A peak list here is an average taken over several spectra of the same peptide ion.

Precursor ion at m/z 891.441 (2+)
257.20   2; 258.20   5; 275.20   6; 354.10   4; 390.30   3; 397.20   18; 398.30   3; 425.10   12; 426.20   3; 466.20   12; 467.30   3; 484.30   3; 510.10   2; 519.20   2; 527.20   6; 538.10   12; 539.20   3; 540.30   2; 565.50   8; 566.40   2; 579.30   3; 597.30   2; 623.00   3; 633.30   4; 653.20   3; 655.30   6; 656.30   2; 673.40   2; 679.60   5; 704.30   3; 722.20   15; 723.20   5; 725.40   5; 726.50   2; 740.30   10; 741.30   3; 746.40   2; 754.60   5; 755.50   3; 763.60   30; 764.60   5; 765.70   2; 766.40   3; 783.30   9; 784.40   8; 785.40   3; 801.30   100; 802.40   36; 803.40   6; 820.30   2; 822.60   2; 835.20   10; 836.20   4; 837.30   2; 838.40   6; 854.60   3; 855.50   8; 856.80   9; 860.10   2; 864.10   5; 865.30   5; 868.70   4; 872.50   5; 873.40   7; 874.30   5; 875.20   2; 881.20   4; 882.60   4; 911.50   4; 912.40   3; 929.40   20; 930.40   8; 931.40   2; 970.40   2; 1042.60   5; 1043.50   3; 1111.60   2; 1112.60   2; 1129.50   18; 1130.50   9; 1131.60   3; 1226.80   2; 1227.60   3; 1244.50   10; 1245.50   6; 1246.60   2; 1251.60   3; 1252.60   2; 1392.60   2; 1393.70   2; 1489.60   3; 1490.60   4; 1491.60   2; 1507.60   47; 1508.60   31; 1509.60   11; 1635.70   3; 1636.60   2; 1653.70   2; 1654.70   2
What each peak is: 801.30 [y(7)] | 1507.60 [b(14)] | 802.40 [y(7) isotope] | 1508.60 [b(14) isotope] | 763.60 [y(14)(2+)] | 929.40 [y(8)] | 1129.50 [y(10)] | 397.20 [a(4)] | 722.20 [b(7)-H2O] | 425.10 [b(4)] | 538.10 [b(5)] | 835.20 [b(8)-H2O] | 1244.50 [y(11)] | 740.30 [b(7)] | 1130.50 [y(10) isotope] | 783.30 [y(7)-H2O] | 930.40 [y(8) isotope] | 565.50 [y(10)(2+)] | 275.20 [y(2)] | 1042.60 [y(9)] | 1490.60 [b(14)-NH3] | 354.10 [b(3)] | 836.20 [b(8)-H2O isotope] | 633.30 [y(5)] | 653.20 [b(6)] | 539.20 [b(5) isotope] | 741.30 [b(7) isotope] | 1489.60 [b(14)-H2O] | 704.30 [y(6)] | 1043.50 [y(9) isotope] | 1227.60 [y(11)-NH3] | 426.20 [b(4) isotope] | 1635.70 [b(15)] | 1392.60 [b(13)] | 1636.60 [b(15) isotope] | 1491.60 [b(14)-NH3 isotope] | 510.10 [a(5)] | 1393.70 [b(13) isotope] | 519.20 [y(4)]
Candidates, best first:
#1 C[Pyro-carbamidomethyl]IPALDSLKPANEDQK (0.99)
Intensity explained: 67%
Bonds covered: 14 of 15
Species: Rattus norvegicus
Residues the ladder does not order: C1-I2

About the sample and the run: Material from Rattus norvegicus was analysed. How were the ions fragmented? By CID. Fragments were measured at unit resolution, so match them within 0.5 m/z.